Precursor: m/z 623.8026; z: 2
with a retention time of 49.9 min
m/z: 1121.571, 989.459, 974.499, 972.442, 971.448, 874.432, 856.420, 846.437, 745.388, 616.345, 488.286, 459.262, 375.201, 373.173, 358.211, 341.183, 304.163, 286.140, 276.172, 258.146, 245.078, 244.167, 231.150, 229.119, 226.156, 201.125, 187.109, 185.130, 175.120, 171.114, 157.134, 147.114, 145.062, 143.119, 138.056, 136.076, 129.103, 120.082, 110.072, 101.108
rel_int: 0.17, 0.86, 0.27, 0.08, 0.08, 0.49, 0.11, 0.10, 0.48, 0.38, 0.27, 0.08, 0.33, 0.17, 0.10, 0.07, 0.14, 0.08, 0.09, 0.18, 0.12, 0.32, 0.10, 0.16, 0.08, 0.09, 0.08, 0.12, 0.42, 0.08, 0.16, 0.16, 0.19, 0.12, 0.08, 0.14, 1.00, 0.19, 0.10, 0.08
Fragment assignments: 175.120 is y(1) | 304.163 is y(2) | 375.201 is y(3) | 488.286 is y(4) | 616.345 is y(5) | 745.388 is y(6) | 874.432 is y(7) | 989.459 is y(8) | 145.062 is b(2) | 258.146 is b(3) | 373.173 is b(4) | 856.420 is y(7)-H2O | 971.448 is y(8)-H2O | 143.119 is int(GL-CO) | 157.134 is int(LA-CO) | 171.114 is int(GL) | 185.130 is int(LA) | 201.125 is int(LD-CO) | 229.119 is int(LD) | 245.078 is int(DE) | 286.140 is int(GLD)
Top candidate: SGLDEEQLAER [99%]
Modifications: none
Theoretical neutral mass: 1245.5837 Da
Error: +5.6 ppm
Order not fixed by the main ion series: S1-G2

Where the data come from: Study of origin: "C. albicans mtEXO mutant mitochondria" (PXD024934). The sample was taken from Candida albicans. Sample details: material: isolated mitochondria; extract: FASP trypsin digest. Digestion: trypsin. The spectra come from LTQ Orbitrap Elite, and fragmentation was by HCD.